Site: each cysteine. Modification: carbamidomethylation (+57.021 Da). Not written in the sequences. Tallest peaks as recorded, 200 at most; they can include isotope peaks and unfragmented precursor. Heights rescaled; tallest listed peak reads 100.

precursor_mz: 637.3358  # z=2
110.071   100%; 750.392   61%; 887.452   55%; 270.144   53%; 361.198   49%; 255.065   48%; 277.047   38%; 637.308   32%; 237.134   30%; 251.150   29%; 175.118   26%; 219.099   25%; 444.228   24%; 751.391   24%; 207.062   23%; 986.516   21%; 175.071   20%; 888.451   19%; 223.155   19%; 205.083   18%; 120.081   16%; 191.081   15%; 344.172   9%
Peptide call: SSIVHLFEWR, 0.99
PTMs: none
Chemical formula: C60H88N16O15
Precursor mass error: -3.5 ppm
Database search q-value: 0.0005
Annotated peaks: Imm-H = 110.071; Imm-F = 120.081; b2 = 175.071; y1 = 175.118; HL-CO internal = 223.155; VH internal = 237.134; HL internal = 251.150; b3-H2O = 270.144; y2-NH3 = 344.172; y2 = 361.198; y6++ = 444.228; y5 = 750.392; y5 iso1 = 751.391; y6 = 887.452; y6 iso1 = 888.451; y7 = 986.516

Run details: Material from Rattus norvegicus was analysed. The digest was prepared with trypsin.